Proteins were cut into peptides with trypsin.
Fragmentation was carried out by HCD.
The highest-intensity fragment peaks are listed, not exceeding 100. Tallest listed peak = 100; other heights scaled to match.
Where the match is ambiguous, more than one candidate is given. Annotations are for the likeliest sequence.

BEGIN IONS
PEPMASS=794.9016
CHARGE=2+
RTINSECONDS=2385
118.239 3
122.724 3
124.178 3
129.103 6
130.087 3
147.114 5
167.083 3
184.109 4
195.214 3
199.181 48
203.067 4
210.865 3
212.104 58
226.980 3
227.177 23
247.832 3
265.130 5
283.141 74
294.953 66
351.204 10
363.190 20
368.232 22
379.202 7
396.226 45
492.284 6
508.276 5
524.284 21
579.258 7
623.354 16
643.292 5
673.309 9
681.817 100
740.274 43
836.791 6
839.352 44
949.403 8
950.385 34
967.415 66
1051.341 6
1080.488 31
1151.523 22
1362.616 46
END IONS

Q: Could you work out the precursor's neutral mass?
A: 1587.789 Da, the result of (m/z minus 1.00728) times 2.

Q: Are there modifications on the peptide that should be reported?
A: Yes, the following: deamidation on Q7 and carbamidomethylation on C9.

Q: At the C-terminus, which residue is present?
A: The residue is lysine (K).

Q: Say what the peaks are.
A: 681.82 [y12(2+)] | 283.14 [int. PNA] | 967.42 [y8] | 212.10 [int. PN] | 199.18 [a2] | 1362.62 [y12] | 396.23 [int. IPNA] | 950.39 [y8-NH3] | 1080.49 [y9] | 227.18 [b2] | 1151.52 [y10] | 363.19 [y3] | 673.31 [y12-NH3(2+)] | 949.40 [y8-H2O] | 579.26 [y5] | 492.28 [b5-NH3] | 129.10 [y1-H2O] | 147.11 [y1] | 184.11 [int. PN-CO] | 203.07 [int. DS] | 130.09 [y1-NH3]

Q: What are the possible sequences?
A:
1) LIPNAIQ[+0.9840]VC[+57.0215]TDSEK (high, 99%)